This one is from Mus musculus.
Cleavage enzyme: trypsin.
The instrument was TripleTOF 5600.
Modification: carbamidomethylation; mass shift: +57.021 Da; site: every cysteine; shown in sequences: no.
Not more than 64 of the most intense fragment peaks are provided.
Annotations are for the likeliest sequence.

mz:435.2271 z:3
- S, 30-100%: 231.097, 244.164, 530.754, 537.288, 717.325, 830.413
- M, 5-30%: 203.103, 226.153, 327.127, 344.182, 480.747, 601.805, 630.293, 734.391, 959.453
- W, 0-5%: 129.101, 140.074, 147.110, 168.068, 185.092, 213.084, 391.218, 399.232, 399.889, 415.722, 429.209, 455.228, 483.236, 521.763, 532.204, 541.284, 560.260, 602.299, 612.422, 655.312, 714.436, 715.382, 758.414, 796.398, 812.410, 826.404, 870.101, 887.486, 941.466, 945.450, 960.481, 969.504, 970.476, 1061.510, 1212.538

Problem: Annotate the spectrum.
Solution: {"147.11": "y1", "244.16": "y2", "960.48": "y8", "480.75": "y8^2", "537.29": "y9^2", "601.81": "y10^2", "231.10": "b2", "344.18": "b3", "734.39": "b6", "530.75": "b9^2", "129.10": "y1-H2O", "226.15": "y2-H2O", "455.23": "y4-H2O", "213.08": "b2-H2O", "203.10": "a2", "327.13": "internal PND"}

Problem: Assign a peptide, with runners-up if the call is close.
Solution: TEISFRPNDPK
Match probability: 99%

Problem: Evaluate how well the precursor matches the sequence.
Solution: A theoretical m/z of 435.2262 puts the error at +2.0 ppm.

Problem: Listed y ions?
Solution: y1, y2, y8, y9 and y10.

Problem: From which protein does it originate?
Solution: Sodium/potassium-transporting ATPase subunit beta-1 (Atp1b1, P14094), residues 86 to 96.